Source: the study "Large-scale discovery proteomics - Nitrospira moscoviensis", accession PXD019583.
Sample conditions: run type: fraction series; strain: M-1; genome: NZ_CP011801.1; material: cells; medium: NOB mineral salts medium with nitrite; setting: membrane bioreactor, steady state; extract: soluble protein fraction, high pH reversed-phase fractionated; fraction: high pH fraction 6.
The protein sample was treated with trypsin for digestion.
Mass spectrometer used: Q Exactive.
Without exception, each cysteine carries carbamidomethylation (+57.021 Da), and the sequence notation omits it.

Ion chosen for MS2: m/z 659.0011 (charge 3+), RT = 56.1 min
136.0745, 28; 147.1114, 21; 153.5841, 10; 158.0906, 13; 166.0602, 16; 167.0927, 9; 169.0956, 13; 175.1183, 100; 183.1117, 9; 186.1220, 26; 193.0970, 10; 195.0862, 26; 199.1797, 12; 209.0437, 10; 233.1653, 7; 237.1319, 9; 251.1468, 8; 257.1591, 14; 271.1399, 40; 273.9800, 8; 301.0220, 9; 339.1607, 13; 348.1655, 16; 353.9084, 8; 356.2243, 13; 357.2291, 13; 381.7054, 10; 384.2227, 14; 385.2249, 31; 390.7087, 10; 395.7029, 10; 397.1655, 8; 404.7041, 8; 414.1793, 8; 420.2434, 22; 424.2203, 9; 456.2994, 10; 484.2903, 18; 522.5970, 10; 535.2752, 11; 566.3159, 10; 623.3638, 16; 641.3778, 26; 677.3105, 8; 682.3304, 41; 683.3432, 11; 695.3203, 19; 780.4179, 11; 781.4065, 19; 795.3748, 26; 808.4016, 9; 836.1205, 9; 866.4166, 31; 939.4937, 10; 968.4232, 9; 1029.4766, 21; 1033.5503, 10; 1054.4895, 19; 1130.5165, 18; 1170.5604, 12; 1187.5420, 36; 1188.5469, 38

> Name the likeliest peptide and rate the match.
VHYHGTLIDGTVFDSSVK, 99%

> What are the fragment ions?
136.0745 = immonium Y | 147.1114 = y1 | 237.1319 = b2 | 339.1607 = b6-H2O++ | 348.1655 = b6++ | 395.7029 = b7-H2O++ | 404.7041 = b7++ | 420.2434 = y4 | 535.2752 = y5 | 677.3105 = b6-H2O | 682.3304 = y6 | 695.3203 = b6 | 781.4065 = y7 | 808.4016 = b7 | 939.4937 = y9 | 1054.4895 = y10
Apparently also in the isolation window: KGTYAYFYFR (2+, m/z 658.32): 175.1183 = y1 | 186.1220 = b2 | 795.3748 = y5 | 866.4166 = y6 | 1029.4766 = y7 | 1130.5165 = y8 | 1187.5420 = y9